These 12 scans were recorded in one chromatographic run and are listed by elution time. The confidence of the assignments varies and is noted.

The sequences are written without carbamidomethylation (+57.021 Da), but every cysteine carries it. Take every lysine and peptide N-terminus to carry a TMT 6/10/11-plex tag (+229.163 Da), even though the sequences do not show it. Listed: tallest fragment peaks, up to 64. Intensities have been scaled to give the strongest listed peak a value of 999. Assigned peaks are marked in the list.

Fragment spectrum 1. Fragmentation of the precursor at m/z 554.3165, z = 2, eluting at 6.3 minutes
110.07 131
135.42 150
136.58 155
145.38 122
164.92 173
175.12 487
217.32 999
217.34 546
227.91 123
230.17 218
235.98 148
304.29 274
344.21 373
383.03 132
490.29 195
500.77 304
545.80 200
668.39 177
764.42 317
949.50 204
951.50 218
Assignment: no reliable match

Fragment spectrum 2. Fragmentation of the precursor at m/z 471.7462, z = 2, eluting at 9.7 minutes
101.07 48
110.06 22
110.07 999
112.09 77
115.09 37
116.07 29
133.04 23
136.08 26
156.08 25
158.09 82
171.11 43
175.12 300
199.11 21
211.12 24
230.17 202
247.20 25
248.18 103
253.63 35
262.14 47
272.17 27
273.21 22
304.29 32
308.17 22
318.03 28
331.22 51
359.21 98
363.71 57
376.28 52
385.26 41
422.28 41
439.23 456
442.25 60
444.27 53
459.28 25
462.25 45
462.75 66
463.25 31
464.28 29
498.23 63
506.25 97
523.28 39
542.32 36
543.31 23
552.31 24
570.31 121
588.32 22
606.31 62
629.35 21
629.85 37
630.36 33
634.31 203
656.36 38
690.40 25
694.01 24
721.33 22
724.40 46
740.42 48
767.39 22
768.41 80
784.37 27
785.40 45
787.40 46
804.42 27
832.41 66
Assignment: unassigned

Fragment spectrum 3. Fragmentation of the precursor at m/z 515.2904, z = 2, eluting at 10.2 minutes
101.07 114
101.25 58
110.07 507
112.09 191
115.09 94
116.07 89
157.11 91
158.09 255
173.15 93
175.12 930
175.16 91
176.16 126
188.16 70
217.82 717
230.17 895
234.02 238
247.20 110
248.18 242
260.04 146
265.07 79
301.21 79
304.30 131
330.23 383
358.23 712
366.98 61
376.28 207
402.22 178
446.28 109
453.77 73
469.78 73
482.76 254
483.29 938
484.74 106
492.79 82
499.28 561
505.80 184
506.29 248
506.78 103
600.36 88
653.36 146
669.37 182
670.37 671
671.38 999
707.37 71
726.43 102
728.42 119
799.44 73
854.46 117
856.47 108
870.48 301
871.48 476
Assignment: none found

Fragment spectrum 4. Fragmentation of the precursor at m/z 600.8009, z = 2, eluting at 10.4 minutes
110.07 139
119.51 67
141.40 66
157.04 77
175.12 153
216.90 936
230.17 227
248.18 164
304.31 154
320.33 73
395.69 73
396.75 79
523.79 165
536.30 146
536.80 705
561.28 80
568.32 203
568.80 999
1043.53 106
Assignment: no peptide assigned

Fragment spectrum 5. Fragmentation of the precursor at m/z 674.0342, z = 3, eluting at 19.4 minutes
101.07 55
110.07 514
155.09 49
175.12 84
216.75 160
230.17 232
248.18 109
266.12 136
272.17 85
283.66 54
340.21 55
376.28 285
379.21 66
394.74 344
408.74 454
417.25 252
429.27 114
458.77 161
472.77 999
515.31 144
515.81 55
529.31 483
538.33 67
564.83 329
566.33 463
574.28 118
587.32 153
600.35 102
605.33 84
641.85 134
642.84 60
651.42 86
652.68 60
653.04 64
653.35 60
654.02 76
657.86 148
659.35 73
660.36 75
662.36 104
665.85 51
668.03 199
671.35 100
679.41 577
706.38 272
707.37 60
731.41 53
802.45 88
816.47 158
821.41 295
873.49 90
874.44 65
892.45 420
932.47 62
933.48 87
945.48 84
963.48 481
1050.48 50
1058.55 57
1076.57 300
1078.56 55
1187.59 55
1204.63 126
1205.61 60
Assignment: no reliable match

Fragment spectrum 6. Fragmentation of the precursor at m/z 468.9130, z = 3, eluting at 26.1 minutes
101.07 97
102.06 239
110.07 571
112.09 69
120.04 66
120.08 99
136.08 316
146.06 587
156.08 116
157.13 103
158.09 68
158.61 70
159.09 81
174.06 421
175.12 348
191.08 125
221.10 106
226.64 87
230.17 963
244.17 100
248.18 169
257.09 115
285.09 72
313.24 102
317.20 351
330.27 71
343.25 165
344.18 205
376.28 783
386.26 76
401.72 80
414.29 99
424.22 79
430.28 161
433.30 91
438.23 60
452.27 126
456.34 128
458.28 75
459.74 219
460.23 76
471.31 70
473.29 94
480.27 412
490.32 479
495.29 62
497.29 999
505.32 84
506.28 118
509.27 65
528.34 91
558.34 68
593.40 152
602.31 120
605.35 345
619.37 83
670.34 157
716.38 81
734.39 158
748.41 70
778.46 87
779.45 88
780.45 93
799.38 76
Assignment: unassigned

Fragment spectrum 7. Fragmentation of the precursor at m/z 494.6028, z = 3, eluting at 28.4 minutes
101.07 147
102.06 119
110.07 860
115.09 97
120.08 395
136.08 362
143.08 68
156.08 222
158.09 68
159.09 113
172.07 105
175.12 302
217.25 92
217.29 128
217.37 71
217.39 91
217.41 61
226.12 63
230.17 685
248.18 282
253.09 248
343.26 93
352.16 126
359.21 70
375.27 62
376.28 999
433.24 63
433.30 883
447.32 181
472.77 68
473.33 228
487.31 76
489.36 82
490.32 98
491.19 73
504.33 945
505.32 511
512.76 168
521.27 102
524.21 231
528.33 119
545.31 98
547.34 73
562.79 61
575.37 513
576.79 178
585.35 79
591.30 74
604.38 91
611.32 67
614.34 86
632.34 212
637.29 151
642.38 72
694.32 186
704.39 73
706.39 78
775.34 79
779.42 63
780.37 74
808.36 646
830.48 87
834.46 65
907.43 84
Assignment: not identified

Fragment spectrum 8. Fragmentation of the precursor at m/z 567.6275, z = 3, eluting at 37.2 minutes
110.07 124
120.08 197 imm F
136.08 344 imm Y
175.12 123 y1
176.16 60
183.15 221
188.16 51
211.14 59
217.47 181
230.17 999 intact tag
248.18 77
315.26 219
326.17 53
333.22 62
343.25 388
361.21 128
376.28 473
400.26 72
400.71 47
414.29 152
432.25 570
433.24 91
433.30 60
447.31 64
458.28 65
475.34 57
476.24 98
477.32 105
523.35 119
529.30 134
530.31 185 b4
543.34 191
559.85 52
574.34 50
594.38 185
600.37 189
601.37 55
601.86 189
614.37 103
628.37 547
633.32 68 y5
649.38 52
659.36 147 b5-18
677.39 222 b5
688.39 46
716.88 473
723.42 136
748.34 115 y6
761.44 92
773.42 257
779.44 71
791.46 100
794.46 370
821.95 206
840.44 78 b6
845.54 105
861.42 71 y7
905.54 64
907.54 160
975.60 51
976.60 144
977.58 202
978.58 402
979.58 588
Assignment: AGTAFYIDQCAVR
Assignment confidence: moderate
Next best: -

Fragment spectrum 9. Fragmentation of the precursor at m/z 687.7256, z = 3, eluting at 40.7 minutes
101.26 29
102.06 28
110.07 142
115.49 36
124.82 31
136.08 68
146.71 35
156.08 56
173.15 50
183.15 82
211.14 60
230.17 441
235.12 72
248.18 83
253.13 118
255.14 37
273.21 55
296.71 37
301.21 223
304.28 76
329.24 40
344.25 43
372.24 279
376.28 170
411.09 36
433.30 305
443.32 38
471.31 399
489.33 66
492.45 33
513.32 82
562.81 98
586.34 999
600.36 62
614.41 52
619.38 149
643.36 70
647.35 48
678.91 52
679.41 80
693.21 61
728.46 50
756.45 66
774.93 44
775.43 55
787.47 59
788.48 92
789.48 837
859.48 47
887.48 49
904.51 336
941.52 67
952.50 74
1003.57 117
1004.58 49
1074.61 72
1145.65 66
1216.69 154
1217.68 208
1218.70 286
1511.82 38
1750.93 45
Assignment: unidentified

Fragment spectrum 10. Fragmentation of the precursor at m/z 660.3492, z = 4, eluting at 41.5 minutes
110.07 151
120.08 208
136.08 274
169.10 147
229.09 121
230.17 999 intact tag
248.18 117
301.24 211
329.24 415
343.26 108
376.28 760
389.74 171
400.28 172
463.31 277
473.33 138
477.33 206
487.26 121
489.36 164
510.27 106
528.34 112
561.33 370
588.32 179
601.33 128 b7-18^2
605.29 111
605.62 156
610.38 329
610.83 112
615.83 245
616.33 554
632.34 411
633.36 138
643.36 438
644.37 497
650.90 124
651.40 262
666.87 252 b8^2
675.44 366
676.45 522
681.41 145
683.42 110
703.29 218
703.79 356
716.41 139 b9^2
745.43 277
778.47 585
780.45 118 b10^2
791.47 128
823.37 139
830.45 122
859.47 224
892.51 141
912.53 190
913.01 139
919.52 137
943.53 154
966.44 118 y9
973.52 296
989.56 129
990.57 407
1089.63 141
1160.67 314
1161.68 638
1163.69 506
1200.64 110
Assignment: KACNDATLVQITSNMDSVGR
Assignment confidence: very low
Next best: -

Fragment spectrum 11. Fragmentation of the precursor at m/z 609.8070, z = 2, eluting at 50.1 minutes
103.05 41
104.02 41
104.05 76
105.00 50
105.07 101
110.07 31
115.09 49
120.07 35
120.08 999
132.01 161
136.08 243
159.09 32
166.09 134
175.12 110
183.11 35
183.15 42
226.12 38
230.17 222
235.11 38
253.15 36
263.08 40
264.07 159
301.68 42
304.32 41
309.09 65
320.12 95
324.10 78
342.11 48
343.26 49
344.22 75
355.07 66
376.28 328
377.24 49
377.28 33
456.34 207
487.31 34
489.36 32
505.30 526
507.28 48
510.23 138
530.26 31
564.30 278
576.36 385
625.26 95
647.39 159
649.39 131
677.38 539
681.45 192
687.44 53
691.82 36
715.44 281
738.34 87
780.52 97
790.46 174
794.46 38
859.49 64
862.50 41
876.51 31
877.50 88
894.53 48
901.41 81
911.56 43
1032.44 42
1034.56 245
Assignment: none found

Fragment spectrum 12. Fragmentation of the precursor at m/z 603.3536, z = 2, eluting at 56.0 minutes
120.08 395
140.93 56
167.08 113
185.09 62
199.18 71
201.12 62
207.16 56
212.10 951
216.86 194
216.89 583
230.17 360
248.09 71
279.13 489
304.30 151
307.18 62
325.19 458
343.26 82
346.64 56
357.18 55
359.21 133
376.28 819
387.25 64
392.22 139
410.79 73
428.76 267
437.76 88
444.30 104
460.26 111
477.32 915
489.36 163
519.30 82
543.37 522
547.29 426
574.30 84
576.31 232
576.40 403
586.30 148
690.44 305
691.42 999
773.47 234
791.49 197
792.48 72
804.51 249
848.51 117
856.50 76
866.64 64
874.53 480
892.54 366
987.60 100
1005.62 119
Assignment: not identified

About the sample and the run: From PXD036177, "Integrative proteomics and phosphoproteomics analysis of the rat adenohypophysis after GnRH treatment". Species: Rattus norvegicus. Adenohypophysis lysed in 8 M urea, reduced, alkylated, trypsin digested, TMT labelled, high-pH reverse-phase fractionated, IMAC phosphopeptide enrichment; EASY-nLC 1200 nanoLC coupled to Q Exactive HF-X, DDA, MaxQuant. Sample conditions: material: adenohypophysis; multiplexed conditions: negative control and GnRH (gonadorelin) treated. The digestion used trypsin. Note that fragmentation was by HCD.